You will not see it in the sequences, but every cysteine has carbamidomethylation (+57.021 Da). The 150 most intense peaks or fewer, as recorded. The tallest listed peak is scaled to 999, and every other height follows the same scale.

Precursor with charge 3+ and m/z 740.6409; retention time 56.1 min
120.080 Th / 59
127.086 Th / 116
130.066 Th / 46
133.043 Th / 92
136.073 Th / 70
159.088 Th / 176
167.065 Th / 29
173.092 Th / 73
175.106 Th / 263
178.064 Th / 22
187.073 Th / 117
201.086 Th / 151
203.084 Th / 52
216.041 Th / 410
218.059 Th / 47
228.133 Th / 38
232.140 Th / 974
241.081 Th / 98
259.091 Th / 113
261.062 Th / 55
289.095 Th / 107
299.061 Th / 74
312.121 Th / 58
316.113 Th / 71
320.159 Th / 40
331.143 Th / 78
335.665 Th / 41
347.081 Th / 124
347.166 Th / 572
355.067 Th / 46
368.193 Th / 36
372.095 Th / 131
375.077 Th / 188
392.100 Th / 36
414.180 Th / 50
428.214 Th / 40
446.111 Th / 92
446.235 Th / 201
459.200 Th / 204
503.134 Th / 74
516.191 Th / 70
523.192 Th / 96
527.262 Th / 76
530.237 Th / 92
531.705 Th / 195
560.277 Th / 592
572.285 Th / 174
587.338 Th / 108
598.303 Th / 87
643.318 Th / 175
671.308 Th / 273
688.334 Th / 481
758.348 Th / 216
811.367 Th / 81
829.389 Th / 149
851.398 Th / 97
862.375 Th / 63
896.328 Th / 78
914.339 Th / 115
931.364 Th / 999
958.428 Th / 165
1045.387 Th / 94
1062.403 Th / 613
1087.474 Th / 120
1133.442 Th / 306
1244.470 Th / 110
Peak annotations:
232.140  y2
347.166  y3
446.235  y4
560.277  y5
688.334  y6
931.364  y7
1062.403  y8
531.705  y8++
1133.442  y9
331.143  b3
459.200  b4
572.285  b5
643.318  b6
758.348  b7
829.389  b8
958.428  b9
1087.474  b10
671.308  y6-NH3
335.665  y6-H2O++
914.339  y7-NH3
1045.387  y8-NH3
523.192  y8-NH3++
1244.470  y10-H2O
811.367  b8-H2O
173.092  internal AE-CO
187.073  internal AD
201.086  internal AE
203.084  internal AM
218.059  internal GC
241.081  internal EE-H2O
259.091  internal EE
289.095  internal CQ
316.113  internal DAE
347.081  internal MY[Phospho]-CO
372.095  internal Y[Phospho]Q
375.077  internal MY[Phospho]
428.214  internal QLAD
446.111  internal AMY[Phospho]
503.134  internal MY[Phospho]Q
133.043  imm. C(cam)
136.073  imm. Y
216.041  imm. Y(ph)
Proposed sequence: LGCQLADAEEAMY[Phospho]QNVDGR
Match confidence: very high
Monoisotopic mass: 2218.9024 Da | Explained intensity: 83% | Cleavages seen: 15 of 18 | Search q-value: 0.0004 | Taxon: Homo sapiens | Peptide ends: one end was not made by the enzyme | Residues whose order the peaks leave open: L1-C3, G18-R19

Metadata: Source organism: Homo sapiens. Recorded for this sample: material: cancer cell line. Cleaved with trypsin. For these measurements the instrument was Q Exactive Plus.